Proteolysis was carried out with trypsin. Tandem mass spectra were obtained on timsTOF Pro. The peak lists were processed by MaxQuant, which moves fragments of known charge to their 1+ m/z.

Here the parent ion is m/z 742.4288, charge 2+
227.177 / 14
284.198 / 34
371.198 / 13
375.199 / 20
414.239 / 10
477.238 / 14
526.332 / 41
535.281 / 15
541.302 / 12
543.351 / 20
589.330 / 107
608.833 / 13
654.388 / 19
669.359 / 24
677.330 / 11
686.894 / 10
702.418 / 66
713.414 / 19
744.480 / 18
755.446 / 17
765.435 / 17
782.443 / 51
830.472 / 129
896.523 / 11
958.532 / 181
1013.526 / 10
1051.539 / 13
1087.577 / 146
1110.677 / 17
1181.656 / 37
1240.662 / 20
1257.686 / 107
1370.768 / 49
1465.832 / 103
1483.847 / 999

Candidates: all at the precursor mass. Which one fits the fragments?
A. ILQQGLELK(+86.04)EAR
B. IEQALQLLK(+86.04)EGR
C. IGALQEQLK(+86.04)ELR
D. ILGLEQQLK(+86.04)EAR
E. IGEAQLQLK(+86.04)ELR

Option D: ILGLEQQLK(+86.04)EAR.

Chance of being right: 90%
Annotation: b2 227.177; b3 284.198; y3 375.199; b5 526.332; y8-H2O²⁺ 535.281; y4 589.330; b6 654.388; y5 702.418; b7 782.443; y6 830.472; y7 958.532; y8 1087.577; y10-NH3 1240.662; y10 1257.686; y11 1370.768; precursor 1483.847